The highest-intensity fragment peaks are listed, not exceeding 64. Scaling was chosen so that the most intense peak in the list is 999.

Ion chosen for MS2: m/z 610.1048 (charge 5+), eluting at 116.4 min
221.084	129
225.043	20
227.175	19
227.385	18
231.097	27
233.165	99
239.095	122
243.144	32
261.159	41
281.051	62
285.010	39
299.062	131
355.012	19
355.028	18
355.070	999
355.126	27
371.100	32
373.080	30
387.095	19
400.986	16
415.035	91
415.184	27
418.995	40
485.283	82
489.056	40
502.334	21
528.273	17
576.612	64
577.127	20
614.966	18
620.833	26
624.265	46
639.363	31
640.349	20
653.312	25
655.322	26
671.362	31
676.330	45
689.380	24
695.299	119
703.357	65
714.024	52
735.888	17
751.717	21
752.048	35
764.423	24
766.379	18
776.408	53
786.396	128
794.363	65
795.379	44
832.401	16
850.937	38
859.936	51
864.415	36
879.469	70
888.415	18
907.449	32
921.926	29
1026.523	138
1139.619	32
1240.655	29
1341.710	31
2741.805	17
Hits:
* HIDEEAVLLAIDPEKDVDGFHPLNM[Oxidation]GR (90%)
Chemical formula: C133H208N36O44S; Theoretical neutral mass: 3045.4866 Da; Share of listed intensity explained: 17%; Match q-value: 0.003; Protein: Bifunctional protein FolD (folD, Q04L84); Location: 103-129; Protein's organism: Streptococcus pneumoniae; Observed mass: 3045.488 Da; Order not shown by the fragments: H1-E5, A10-I11, P13-H21, P22-R27
Marked peaks:
576.61,y15(3+)
624.27,b5
639.36,y6-CH4SO
676.33,y18(3+)
695.30,b6
703.36,y6
714.02,y19(3+)
751.72,y20(3+)
752.05,y20(3+) M+1
766.38,a7
794.36,b7
864.42,y15(2+)
907.45,b8
921.93,y16(2+)

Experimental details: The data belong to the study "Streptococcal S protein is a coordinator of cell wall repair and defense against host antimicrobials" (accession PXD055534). Derived from Streptococcus pneumoniae D39. The study examines how the conserved streptococcal S protein (Ess) coordinates cell wall repair and modification in Streptococcus pneumoniae. Proteins interacting with the S protein were identified by GFP-Trap pull-down of a GFP-Ess fusion strain compared with a strain expressing GFP alone as a negative control, followed by LC-MS/MS. Conditions of this sample: strain: D39; material: cell lysate; medium: C+Y medium; time: exponential phase (OD600 0.2); extract: GFP-Trap pull-down. The proteins were cleaved with trypsin. Data were collected on Orbitrap Exploris 480.